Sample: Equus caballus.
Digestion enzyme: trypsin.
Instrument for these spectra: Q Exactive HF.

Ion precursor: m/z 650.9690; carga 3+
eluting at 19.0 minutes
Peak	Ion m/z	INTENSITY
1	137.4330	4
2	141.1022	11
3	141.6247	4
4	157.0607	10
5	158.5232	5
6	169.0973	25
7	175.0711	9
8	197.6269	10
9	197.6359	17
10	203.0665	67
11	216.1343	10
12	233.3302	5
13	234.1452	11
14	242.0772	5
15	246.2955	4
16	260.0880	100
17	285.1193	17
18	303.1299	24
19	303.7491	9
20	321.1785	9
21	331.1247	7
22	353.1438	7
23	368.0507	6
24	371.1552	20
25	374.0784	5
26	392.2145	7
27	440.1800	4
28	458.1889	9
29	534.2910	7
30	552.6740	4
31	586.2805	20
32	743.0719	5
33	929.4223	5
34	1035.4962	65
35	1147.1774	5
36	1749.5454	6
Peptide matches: {"SDGAPASDSKPSSTEAAASSK": "90%"}
Molecular formula: C77H127N23O36; Mass error: +1.9 ppm; Intensity explained: 76%; Cleavages seen: 8 of 20; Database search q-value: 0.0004; From protein: Brain abundant membrane attached signal protein 1 (BASP1, A0A5F5PF14); Residues: 170-190; Stretches of unproven order: S1-D2, P5-K10, P11-E15, S20-K21
Ions assigned: AP-CO internal = 141.1022 | AP internal = 169.0973 | a2+ = 175.0711 | b2+ = 203.0665 | y2-H2O+ = 216.1343 | y2+ = 234.1452 | b3-H2O+ = 242.0772 | b3+ = 260.0880 | a4+ = 303.1299 | y3+ = 321.1785 | b4+ = 331.1247 | PASD internal = 371.1552 | y4+ = 392.2145 | PASDS internal = 458.1889 | y6+ = 534.2910 | PASDSK internal = 586.2805 | y11+ = 1035.4962